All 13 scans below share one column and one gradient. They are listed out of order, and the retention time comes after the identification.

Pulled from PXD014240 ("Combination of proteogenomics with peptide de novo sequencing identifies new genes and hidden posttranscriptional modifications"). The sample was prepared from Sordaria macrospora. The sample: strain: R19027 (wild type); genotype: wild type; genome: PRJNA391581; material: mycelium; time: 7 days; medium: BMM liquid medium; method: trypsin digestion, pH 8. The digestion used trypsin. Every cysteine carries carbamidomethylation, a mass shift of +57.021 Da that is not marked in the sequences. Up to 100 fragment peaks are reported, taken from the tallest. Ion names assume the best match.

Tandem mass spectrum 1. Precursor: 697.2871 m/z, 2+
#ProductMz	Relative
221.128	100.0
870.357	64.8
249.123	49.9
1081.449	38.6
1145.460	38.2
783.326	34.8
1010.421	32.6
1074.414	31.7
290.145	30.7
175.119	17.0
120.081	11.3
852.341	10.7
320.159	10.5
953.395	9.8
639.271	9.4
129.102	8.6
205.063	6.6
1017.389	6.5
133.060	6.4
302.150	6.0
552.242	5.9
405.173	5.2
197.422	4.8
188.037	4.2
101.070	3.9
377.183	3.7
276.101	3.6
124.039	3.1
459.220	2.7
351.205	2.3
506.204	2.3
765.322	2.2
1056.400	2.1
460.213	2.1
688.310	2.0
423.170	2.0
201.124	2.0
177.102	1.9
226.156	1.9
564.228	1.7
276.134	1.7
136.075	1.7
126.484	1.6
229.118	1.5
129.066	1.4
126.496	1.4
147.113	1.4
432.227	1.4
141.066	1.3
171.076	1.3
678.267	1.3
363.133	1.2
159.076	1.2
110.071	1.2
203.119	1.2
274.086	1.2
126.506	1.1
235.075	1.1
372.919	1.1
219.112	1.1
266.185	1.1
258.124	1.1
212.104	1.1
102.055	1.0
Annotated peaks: y(1) 175.119, y(2) 290.145, y(3) 405.173, y(4) 552.242, y(5) 639.271, y(7) 783.326, y(8) 870.357, y(9) 1017.389, y(10) 1074.414, y(11) 1145.460, b(2) 249.123, b(3) 320.159, b(4) 377.183, y(7)-H2O 765.322, y(8)-H2O 852.341, y(9)-CH4SO 953.395, y(10)-CH4SO 1010.421, y(10)-H2O 1056.400, y(11)-CH4SO 1081.449, y(11)-H2O^2+ 564.228, b(3)-H2O 302.150, b(5)-H2O 506.204, a(2) 221.128, internal-AG-CO 101.070, internal-AG 129.066, internal-GM[Oxidation] 205.063, internal-FA 219.112, internal-M[Oxidation]S 235.075, internal-AGM[Oxidation] 276.101, internal-FAG 276.134, internal-AGM[Oxidation]S 363.133, internal-FAGM[Oxidation] 423.170, imm F 120.081
First choice: TFAGM[Oxidation]SSGSFDDR, probability 0.99
RT: 23.9 min

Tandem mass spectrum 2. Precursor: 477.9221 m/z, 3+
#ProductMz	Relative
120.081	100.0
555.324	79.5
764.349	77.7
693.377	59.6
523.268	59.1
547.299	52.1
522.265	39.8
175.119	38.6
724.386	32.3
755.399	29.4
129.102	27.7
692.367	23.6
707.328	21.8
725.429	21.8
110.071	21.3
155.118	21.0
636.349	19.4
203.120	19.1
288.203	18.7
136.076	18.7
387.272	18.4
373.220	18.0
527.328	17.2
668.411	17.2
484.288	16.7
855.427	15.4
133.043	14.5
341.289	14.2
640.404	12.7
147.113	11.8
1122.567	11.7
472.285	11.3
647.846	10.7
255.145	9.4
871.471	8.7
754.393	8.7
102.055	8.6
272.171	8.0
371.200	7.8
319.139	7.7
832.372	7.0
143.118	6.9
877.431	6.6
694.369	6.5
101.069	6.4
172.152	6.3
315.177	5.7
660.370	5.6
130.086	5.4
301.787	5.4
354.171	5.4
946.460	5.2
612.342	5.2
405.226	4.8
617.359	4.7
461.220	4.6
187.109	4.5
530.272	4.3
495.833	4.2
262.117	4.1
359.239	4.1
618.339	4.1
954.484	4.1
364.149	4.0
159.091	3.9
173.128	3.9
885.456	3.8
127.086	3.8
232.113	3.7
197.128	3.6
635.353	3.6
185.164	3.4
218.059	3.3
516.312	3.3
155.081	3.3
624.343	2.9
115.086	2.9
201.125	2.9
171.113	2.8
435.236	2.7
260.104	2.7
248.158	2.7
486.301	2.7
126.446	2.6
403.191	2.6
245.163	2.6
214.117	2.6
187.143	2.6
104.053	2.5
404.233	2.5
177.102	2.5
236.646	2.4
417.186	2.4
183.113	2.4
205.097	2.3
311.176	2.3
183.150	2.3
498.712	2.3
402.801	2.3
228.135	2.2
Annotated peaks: y(1) 175.119, y(2) 288.203, y(3) 387.272, y(4) 547.299, y(5) 707.328, y(5)^2+ 354.171, y(6) 764.349, y(7) 877.431, b(3) 371.200, b(4) 484.288, b(5) 555.324, b(6) 668.411, b(7) 725.429, b(8) 885.456, y(4)-NH3 530.272, b(2)-NH3^2+ 120.081, b(3)-H2O^2+ 177.102, a(5) 527.328, imm C(cam) 133.043
First choice: VRDLALGCCVLR, probability 0.99
RT: 40.0 min

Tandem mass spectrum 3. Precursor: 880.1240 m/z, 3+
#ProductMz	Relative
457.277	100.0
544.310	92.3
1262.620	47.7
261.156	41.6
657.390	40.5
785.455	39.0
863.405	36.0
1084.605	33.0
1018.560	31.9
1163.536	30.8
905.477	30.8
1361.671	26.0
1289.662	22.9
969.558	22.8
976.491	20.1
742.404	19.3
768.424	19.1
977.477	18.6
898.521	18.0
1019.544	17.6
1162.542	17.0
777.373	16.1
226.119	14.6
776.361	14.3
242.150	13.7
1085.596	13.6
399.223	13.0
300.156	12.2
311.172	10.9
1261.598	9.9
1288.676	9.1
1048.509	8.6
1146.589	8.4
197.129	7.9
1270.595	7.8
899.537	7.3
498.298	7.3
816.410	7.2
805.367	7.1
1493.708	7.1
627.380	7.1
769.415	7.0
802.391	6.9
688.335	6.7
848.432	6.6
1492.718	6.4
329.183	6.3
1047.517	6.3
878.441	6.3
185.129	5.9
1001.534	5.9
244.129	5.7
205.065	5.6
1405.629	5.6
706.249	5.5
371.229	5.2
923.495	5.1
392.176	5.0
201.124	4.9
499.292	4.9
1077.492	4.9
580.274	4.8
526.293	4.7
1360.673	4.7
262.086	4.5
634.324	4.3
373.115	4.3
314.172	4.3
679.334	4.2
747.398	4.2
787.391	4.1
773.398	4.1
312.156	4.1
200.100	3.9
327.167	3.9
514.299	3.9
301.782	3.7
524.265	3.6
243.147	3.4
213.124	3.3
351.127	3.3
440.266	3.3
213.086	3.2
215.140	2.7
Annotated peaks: y(2) 261.156, y(4) 457.277, y(5) 544.310, y(6) 657.390, y(7) 785.455, y(8) 898.521, y(9) 969.558, y(10) 1084.605, y(12) 1288.676, y(14) 1492.718, b(5) 514.299, b(6) 627.380, b(7) 742.404, b(8) 905.477, b(9) 1018.560, y(2)-H2O 243.147, y(2)-NH3 244.129, y(5)-H2O 526.293, y(7)-NH3 768.424, y(15)-NH3^2+ 802.391, b(9)-NH3 1001.534, internal-AI 185.129, internal-PV 197.129, internal-IS 201.124, internal-GM[Oxidation] 205.065, internal-LT 215.140, internal-IQ 242.150, internal-GM[Oxidation]G 262.086, internal-DAI 300.156, internal-PVN 311.172, internal-LTN 329.183, y(14) isotope 1493.708
First choice: GLTNKLDYIQGM[Oxidation]GFDAIQISPVNK, probability 0.99
RT: 74.5 min

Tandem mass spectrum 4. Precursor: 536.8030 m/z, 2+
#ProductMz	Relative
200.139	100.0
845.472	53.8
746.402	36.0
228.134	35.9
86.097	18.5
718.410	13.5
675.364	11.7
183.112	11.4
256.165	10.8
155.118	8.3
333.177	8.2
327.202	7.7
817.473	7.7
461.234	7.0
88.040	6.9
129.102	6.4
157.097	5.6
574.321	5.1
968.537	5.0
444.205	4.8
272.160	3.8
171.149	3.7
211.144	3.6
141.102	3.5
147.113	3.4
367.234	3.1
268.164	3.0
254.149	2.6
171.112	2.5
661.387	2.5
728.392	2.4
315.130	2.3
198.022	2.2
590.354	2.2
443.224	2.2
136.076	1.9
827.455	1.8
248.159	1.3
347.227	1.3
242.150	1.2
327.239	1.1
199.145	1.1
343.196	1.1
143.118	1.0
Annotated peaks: y(1) 147.113, y(3) 333.177, y(4) 461.234, y(5) 574.321, y(6) 675.364, y(7) 746.402, y(8) 845.472, b(2) 228.134, b(3) 327.202, y(1)-H2O 129.102, y(4)-H2O 443.224, y(4)-NH3 444.205, y(7)-H2O 728.392, y(8)-H2O 827.455, a(2) 200.139, internal-VA-CO 143.118, internal-VA 171.112, internal-IQ 242.150, internal-VAT-H2O 254.149, internal-VAT 272.160, internal-QGE 315.130, internal-TIQ 343.196, imm L/I 86.097
First choice: NIVATIQGEK, probability 0.99
Probably mixed in: GVVVGAGSVVTK/2 at m/z 536.82, with b(2) 157.097, y(2) 248.159, b(3) 256.165, y(3) 347.227, y(6) 590.354, y(7) 661.387, y(8) 718.410, y(9) 817.473
RT: 29.0 min

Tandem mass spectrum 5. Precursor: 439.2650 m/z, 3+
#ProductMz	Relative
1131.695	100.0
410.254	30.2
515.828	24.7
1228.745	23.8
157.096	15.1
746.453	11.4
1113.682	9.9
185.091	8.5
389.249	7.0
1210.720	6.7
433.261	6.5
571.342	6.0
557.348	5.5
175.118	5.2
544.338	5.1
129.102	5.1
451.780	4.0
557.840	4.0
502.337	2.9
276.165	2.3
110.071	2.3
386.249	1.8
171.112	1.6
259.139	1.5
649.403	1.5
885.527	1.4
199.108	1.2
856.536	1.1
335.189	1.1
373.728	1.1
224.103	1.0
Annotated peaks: y(1) 175.118, y(2) 276.165, y(3) 389.249, y(4) 502.337, y(5) 649.403, y(6) 746.453, y(6)^2+ 373.728, y(7)^2+ 451.780, y(8)^2+ 515.828, y(9) 1131.695, y(10) 1228.745, y(10)^3+ 410.254, b(2) 185.091, b(10)^2+ 571.342, y(2)-NH3 259.139, y(7)-NH3 885.527, y(9)-H2O 1113.682, y(9)-H2O^2+ 557.348, y(9)-NH3^2+ 557.840, b(4)-NH3^2+ 199.108, a(2) 157.096, precursor-H2O^3+ 433.261, internal-TKR 386.249
First choice: SPTKRPFLLTR, probability 0.99
RT: 17.2 min

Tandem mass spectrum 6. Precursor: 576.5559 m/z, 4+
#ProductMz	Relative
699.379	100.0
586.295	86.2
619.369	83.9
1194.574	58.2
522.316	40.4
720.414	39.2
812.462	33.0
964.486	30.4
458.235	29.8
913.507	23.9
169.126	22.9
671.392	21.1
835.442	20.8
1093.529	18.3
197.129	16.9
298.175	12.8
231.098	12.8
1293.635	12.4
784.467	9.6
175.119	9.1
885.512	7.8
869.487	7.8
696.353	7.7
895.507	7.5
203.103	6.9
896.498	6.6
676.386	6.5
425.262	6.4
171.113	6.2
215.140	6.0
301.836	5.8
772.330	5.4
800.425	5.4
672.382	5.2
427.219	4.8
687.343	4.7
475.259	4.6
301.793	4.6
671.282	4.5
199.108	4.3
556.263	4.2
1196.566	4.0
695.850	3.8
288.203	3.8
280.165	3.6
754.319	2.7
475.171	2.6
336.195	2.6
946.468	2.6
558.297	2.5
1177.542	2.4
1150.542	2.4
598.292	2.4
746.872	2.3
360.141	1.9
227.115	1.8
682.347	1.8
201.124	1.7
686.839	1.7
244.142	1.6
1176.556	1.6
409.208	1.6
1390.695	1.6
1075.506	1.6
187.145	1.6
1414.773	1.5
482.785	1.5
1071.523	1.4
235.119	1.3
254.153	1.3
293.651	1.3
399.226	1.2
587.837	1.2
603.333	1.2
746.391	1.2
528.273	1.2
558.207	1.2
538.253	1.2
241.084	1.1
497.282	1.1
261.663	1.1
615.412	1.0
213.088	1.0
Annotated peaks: y(1) 175.119, y(2) 288.203, y(3) 425.262, y(4) 522.316, y(4)^2+ 261.663, y(5) 619.369, y(6) 720.414, y(7) 835.442, y(8) 964.486, y(9) 1093.529, y(10) 1194.574, y(11) 1293.635, y(12) 1390.695, y(12)^2+ 695.850, b(2) 244.142, b(4) 458.235, b(5) 586.295, b(5)^2+ 293.651, b(6) 699.379, b(7) 812.462, b(8) 913.507, y(8)-H2O 946.468, y(10)-H2O 1176.556, y(10)-NH3 1177.542, y(12)-H2O^2+ 686.839, y(12)-NH3^2+ 687.343, b(2)-NH3 227.115, b(6)-NH3 682.347, b(8)-H2O 895.507, a(5) 558.297, a(7) 784.467, a(8) 885.512, internal-TP-CO 171.113, internal-LT-CO 187.145, internal-PV 197.129, internal-TP 199.108, internal-VT 201.124, internal-TE-CO 203.103, internal-TE-H2O 213.088, internal-LT 215.140, internal-TE 231.098, internal-PH 235.119, internal-TPV-H2O 280.165, internal-TPV 298.175, internal-TEE 360.141, internal-TPVT 399.226, internal-PVTE 427.219, internal-TEED 475.171, internal-PVTEE 556.263
First choice: SRVDQILTPVTEEDTPPHLR, probability 0.98
RT: 49.0 min

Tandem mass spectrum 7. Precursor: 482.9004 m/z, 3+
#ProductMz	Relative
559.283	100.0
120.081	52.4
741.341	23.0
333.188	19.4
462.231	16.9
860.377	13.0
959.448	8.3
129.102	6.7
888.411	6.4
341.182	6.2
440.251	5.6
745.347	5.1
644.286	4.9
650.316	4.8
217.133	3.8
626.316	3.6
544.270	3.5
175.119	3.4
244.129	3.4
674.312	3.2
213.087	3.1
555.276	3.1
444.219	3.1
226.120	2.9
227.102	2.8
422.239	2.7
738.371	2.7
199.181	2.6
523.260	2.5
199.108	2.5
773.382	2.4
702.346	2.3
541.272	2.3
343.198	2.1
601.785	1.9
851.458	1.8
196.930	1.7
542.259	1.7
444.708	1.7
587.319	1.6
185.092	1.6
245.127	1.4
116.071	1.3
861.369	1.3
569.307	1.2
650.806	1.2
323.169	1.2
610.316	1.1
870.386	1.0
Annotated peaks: y(1) 175.119, y(3) 333.188, y(4) 462.231, y(5) 559.283, y(6) 674.312, y(7) 745.347, y(8) 860.377, y(9) 959.448, y(10)^2+ 544.270, y(11)^2+ 601.785, y(12)^2+ 650.316, b(2) 245.127, b(5) 587.319, b(6) 702.346, b(7) 773.382, b(8) 888.411, b(8)^2+ 444.708, y(4)-H2O 444.219, y(5)-H2O 541.272, y(5)-NH3 542.259, b(5)-H2O 569.307, a(2) 217.133, internal-PD-CO 185.092, internal-PE-CO 199.108, internal-PD 213.087, internal-PE 227.102, internal-DK 244.129, internal-PDK 341.182, internal-DKV 343.198, internal-PDKV 440.251, internal-PDKVD 555.276, internal-PDKVDA 626.316, imm F 120.081
First choice: FPDKVDADPEGTR, probability 0.99
RT: 23.5 min

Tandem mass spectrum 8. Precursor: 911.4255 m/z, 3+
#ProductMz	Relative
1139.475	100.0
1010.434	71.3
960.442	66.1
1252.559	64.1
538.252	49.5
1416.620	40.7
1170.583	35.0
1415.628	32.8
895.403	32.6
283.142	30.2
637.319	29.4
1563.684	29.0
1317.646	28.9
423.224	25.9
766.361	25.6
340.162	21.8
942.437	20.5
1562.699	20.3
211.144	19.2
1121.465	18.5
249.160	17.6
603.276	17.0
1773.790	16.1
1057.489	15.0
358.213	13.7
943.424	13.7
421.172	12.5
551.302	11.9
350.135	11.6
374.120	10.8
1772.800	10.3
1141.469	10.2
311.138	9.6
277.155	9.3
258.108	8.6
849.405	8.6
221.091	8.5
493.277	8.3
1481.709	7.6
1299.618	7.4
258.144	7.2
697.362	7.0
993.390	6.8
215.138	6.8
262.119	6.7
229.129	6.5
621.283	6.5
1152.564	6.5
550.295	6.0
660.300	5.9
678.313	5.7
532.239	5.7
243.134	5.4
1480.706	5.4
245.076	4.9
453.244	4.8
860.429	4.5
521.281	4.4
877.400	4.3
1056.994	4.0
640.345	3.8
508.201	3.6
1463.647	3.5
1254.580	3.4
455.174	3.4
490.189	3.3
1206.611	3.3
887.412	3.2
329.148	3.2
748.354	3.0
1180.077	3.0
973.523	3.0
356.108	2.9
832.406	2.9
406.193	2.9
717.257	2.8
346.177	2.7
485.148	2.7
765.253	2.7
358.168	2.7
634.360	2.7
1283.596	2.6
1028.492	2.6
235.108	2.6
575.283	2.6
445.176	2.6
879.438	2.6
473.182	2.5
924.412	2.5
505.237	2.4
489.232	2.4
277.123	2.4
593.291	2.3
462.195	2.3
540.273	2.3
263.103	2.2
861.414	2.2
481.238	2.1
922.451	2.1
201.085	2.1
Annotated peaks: y(3) 423.224, y(4) 538.252, y(5) 637.319, y(6) 766.361, y(7) 895.403, y(8) 1010.434, y(9) 1139.475, y(10) 1252.559, y(11) 1415.628, y(12) 1562.699, y(14) 1772.800, b(2) 221.091, b(3) 350.135, b(4) 421.172, b(5) 508.201, b(6) 621.283, b(7) 678.313, b(10) 960.442, b(11) 1057.489, b(12) 1170.583, b(13) 1317.646, b(14) 1480.706, y(2)-H2O 258.144, y(3)-NH3 406.193, y(6)-H2O 748.354, y(7)-H2O 877.400, y(8)-NH3 993.390, y(9)-H2O 1121.465, b(5)-H2O 490.189, b(6)-H2O 603.276, b(7)-H2O 660.300, b(10)-H2O 942.437, b(10)-NH3 943.424, b(12)-H2O 1152.564, b(13)-H2O 1299.618, a(6) 593.291, internal-EA 201.085, internal-PL 211.144, internal-IE-CO 215.138, internal-DF-CO 235.108, internal-IE 243.134, internal-ED 245.076, internal-YI-CO 249.160, internal-GEA 258.108, internal-DF 263.103, internal-YI 277.155, internal-PGQ 283.142, internal-FY 311.138, internal-GPGQ 340.162, internal-EDE-H2O 356.108, internal-PLF 358.213, internal-EDE 374.120, internal-PGQPL 493.277, internal-PLFYI 634.360, internal-PGQPLF 640.345, y(11) isotope 1416.620, b(14) isotope 1481.709, y(14) isotope 1773.790
First choice: YGEASIGPGQPLFYIEDEEVDFEK, probability 0.99
RT: 90.5 min

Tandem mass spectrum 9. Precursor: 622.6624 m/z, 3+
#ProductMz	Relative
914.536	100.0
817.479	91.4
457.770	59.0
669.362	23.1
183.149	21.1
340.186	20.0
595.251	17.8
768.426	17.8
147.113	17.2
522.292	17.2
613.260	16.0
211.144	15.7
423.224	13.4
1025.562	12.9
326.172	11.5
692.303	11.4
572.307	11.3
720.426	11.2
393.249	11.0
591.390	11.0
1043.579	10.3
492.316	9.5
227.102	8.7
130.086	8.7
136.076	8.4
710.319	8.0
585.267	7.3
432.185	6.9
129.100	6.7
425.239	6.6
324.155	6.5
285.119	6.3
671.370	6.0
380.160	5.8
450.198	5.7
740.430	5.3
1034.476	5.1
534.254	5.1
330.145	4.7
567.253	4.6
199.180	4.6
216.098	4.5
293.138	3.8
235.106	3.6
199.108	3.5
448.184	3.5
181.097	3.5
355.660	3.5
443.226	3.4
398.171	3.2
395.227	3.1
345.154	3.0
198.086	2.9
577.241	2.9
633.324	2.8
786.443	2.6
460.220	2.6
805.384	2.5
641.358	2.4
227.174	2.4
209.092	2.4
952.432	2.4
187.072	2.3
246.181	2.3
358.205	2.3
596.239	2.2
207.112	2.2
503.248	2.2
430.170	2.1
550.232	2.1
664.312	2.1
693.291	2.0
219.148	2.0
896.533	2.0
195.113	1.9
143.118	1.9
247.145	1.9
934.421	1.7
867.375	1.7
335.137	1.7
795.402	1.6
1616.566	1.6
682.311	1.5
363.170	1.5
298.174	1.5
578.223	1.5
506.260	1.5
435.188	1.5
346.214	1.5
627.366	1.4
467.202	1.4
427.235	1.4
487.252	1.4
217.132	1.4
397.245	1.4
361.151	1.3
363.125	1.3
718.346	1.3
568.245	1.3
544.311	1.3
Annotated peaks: y(1) 147.113, y(2) 246.181, y(3) 393.249, y(4) 492.316, y(5) 591.390, y(6) 720.426, y(7) 817.479, y(8) 914.536, y(8)^2+ 457.770, y(9) 1043.579, y(9)^2+ 522.292, y(11)^2+ 627.366, b(2) 235.106, b(3) 363.170, b(4) 450.198, b(5) 613.260, b(6) 710.319, b(8) 952.432, y(1)-NH3 130.086, y(8)-H2O 896.533, y(9)-H2O 1025.562, b(3)-H2O 345.154, b(4)-H2O 432.185, b(5)-H2O 595.251, b(5)-NH3 596.239, b(6)-H2O 692.303, b(6)-NH3 693.291, b(7)-H2O 805.384, b(8)-H2O 934.421, a(2) 207.112, a(5) 585.267, internal-PI-CO 183.149, internal-PP 195.113, internal-SQ-H2O 198.086, internal-EP-CO 199.108, internal-EP-H2O 209.092, internal-PI 211.144, internal-SQ 216.098, internal-VF-CO 219.148, internal-EP 227.102, internal-VF 247.145, internal-EPP 324.155, internal-PEV 326.172, internal-PIE 340.186, internal-VVF 346.214, internal-PPEV 423.224, internal-PEVV 425.239, internal-YPIE 503.248, internal-PEVVF 572.307, internal-PPEVVF 669.362, imm Y 136.076
First choice: FSQSYPIEPPEVVFVK, probability 0.99
RT: 76.1 min

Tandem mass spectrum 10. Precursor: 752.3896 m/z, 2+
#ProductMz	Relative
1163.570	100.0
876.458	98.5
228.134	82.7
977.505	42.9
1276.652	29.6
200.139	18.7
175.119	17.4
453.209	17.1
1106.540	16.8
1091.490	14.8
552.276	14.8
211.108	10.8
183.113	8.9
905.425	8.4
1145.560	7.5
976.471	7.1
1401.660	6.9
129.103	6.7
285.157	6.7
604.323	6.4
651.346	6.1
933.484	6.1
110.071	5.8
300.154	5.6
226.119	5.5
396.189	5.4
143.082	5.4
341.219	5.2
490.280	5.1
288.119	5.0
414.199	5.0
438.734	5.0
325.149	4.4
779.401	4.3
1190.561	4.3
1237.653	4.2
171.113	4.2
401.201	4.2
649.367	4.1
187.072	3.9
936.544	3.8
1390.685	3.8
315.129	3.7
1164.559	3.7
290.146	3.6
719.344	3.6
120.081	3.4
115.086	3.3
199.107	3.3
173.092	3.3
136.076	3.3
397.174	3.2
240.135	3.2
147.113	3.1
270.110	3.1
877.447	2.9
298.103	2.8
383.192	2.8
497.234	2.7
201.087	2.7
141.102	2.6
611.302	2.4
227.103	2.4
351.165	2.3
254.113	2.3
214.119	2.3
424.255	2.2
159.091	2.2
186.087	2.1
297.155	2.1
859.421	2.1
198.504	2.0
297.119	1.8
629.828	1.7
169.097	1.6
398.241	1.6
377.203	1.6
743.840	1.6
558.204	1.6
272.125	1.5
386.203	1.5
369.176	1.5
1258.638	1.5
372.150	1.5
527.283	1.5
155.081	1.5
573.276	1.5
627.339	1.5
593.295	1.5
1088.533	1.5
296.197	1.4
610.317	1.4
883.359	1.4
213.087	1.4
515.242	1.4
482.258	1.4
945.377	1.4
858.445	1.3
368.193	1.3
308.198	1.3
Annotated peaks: y(1) 175.119, y(2) 290.146, y(3) 453.209, y(4) 552.276, y(5) 651.346, y(6) 779.401, y(7) 876.458, y(7)^2+ 438.734, y(8) 977.505, y(9) 1106.540, y(10) 1163.570, y(11) 1276.652, y(12) 1390.685, b(2) 228.134, b(3) 341.219, b(4) 398.241, b(5) 527.283, y(7)-H2O 858.445, y(9)-H2O 1088.533, y(10)-H2O 1145.560, y(11)-H2O 1258.638, y(11)-H2O^2+ 629.828, b(2)-NH3 211.108, b(6)-H2O 610.317, b(6)-NH3 611.302, a(2) 200.139, internal-IG 171.113, internal-GE 187.072, internal-TP 199.107, internal-PQ 226.119, internal-GET-H2O 270.110, internal-NIG 285.157, internal-GET 288.119, internal-IGE 300.154, internal-IGET 401.201, internal-NIGE 414.199, internal-PQVV 424.255, imm Y 136.076
First choice: INIGETPQVVYDR, probability 0.90
RT: 49.6 min

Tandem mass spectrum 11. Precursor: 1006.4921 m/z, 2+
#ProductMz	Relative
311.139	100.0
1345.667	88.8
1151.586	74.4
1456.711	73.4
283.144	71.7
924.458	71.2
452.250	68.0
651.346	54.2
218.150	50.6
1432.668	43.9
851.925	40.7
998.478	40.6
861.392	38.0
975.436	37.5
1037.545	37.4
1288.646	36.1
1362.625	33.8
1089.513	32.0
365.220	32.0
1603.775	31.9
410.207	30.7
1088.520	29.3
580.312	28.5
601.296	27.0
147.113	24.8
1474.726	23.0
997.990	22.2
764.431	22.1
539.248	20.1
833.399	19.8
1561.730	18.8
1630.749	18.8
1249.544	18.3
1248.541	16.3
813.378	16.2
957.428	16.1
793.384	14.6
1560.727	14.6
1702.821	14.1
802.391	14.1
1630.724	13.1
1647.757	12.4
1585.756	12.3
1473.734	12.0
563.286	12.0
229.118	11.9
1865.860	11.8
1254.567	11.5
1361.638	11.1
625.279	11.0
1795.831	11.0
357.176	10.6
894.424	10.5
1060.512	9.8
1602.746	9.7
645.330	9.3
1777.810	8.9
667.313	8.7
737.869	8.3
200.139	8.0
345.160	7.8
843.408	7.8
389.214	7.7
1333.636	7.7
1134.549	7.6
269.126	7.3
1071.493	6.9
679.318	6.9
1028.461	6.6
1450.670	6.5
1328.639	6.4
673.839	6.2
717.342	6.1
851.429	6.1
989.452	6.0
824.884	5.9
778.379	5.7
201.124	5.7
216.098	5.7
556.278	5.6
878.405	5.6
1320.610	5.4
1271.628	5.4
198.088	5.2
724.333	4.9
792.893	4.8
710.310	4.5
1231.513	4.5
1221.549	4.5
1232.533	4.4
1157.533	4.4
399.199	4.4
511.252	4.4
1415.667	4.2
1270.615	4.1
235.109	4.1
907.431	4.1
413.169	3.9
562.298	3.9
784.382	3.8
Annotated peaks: y(1) 147.113, y(2) 218.150, y(3) 365.220, y(4) 452.250, y(5) 580.312, y(6) 651.346, y(7) 764.431, y(8) 924.458, y(9) 1037.545, y(10) 1151.586, y(11) 1288.646, y(12) 1345.667, y(13) 1473.734, y(15)^2+ 851.429, b(2) 311.139, b(3) 410.207, b(4) 539.248, b(5) 667.313, b(6) 724.333, b(7) 861.392, b(8) 975.436, b(9) 1088.520, b(10) 1248.541, b(11) 1361.638, b(12) 1432.668, b(13) 1560.727, b(14) 1647.757, b(16) 1865.860, y(2)-H2O 200.139, y(2)-NH3 201.124, y(5)-H2O 562.298, y(5)-NH3 563.286, y(8)-NH3 907.431, y(10)-NH3 1134.549, y(11)-NH3 1271.628, y(12)-NH3 1328.639, y(13)-NH3 1456.711, y(14)-NH3 1585.756, y(14)-H2O^2+ 792.893, y(14)-NH3^2+ 793.384, b(8)-H2O 957.428, b(9)-NH3 1071.493, b(10)-NH3 1231.513, b(14)-NH3 1630.724, b(15)-NH3 1777.810, a(2) 283.144, a(4) 511.252, a(7) 833.399, a(11) 1333.636, internal-QS-H2O 198.088, internal-QS 216.098, internal-VE 229.118, internal-SF 235.109, internal-CLA 345.160, internal-VEQ 357.176, b(10) isotope 1249.544, b(13) isotope 1561.730
First choice: YFVEQGHNICLAQSFAK, probability 0.99
RT: 49.5 min

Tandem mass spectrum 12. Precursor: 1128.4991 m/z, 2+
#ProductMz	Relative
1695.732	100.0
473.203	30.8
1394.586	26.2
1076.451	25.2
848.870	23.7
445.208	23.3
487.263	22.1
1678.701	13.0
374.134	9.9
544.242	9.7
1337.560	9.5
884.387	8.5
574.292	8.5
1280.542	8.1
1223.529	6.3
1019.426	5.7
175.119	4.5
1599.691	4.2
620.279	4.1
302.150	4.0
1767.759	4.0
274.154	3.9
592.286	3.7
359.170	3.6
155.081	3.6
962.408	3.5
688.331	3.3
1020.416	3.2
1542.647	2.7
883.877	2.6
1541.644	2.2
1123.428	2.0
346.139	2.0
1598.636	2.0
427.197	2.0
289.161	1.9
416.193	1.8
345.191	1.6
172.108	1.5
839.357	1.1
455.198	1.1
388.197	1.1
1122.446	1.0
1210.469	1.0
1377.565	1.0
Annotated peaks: y(1) 175.119, y(2) 289.161, y(4) 487.263, y(5) 574.292, y(6) 688.331, y(8) 962.408, y(9) 1019.426, y(10) 1076.451, y(11) 1223.529, y(12) 1280.542, y(13) 1337.560, y(14) 1394.586, y(15) 1541.644, y(17) 1695.732, y(18)^2+ 883.877, y(14)-NH3 1377.565, y(17)-NH3 1678.701, y(17)-H2O^2+ 839.357, b(3)-NH3 374.134, b(4)-NH3 473.203, b(5)-NH3 544.242, internal-PG 155.081, internal-PGF 302.150, internal-PGFG 359.170, internal-PGFGG 416.193, y(15) isotope 1542.647
First choice: QDFVAPGFGGGFGGNCNSPTNR, probability 0.99
RT: 81.6 min

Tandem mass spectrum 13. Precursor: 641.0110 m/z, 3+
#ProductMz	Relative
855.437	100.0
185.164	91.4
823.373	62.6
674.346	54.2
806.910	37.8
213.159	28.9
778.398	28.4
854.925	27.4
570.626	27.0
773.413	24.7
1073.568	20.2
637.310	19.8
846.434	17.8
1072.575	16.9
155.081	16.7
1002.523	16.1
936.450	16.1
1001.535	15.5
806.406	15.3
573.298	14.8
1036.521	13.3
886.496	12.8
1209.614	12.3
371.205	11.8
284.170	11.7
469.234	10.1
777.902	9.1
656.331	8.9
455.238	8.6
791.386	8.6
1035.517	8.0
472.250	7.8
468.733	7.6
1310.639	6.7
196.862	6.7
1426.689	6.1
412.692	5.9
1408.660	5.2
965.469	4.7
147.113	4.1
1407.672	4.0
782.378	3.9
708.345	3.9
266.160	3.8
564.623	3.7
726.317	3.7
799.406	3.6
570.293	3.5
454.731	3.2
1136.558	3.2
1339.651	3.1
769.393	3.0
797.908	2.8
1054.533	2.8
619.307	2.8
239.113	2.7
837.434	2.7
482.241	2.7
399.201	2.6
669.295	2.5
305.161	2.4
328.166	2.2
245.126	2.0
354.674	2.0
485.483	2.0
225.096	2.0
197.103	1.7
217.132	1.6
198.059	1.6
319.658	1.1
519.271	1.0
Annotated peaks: y(1) 147.113, y(2) 284.170, y(3) 371.205, y(4) 472.250, y(5) 573.298, y(6) 674.346, y(7) 773.413, y(8) 886.496, y(9) 1001.535, y(10) 1072.575, y(11) 1209.614, y(14)^2+ 777.902, y(15)^2+ 806.406, y(16)^2+ 854.925, y(16)^3+ 570.293, b(2) 213.159, b(10) 1035.517, y(2)-H2O 266.160, y(6)-H2O 656.331, y(10)-H2O 1054.533, y(14)-NH3^2+ 769.393, y(15)-NH3^2+ 797.908, y(16)-NH3^2+ 846.434, a(2) 185.164, internal-PG 155.081, internal-SH-CO 197.103, internal-PF-CO 217.132, internal-SH 225.096, internal-TH 239.113, internal-PF 245.126, internal-PGPF 399.201, internal-PGPFTH 637.310, internal-PFTHAD 669.295
First choice: VLPGPFTHADIVTTTSHK, probability 0.99
RT: 42.0 min